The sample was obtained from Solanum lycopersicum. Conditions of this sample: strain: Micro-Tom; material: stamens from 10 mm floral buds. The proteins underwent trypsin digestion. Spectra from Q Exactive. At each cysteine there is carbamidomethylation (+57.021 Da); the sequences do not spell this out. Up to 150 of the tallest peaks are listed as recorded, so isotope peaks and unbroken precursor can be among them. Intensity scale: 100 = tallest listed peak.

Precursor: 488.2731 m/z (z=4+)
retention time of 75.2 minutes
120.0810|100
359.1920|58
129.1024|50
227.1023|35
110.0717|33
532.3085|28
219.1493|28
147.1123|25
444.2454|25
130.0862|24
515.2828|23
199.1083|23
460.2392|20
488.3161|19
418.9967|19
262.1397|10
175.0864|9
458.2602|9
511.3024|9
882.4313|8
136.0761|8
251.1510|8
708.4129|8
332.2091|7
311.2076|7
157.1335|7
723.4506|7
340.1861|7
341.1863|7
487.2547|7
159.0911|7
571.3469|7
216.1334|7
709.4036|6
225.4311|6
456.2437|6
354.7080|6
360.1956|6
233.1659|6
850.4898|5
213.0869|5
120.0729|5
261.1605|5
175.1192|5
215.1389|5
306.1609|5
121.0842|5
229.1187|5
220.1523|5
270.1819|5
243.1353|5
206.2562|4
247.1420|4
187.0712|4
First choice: SKLDAQPELFIHIVPDK (near certain)
Protein match: Molecular chaperone Hsp90-1 (Hsp90-1, Q6UJX4); Position in protein: 55-71; Neutral mass: 1949.063 Da; Order not fixed by the main ion series: S1-K2, L3-D4, Q6-I11
Peak labels: immonium F at 120.08 | y3+ at 359.19 | y1-H2O+ at 129.10 | internal PE at 227.10 | immonium H at 110.07 | y1+ at 147.11 | b4+ at 444.25 | y1-NH3+ at 130.09 | b5+ at 515.28 | b2-NH3+ at 199.11 | y2+ at 262.14 | y4+ at 458.26 | internal LFIH at 511.30 | internal IH at 251.15 | y6+ at 708.41 | b3-H2O+ at 311.21 | internal PEL at 340.19 | internal PELF at 487.25 | y5+ at 571.35 | b2+ at 216.13 | y12-H2O++ at 709.40 | y6++ at 354.71 | y3+ 13C at 360.20 | internal LF-CO at 233.17 | internal PD at 213.09 | internal LF at 261.16 | internal EL-CO at 215.14 | immonium F 13C at 121.08 | internal LD at 229.12 | internal EL at 243.14 | internal DA at 187.07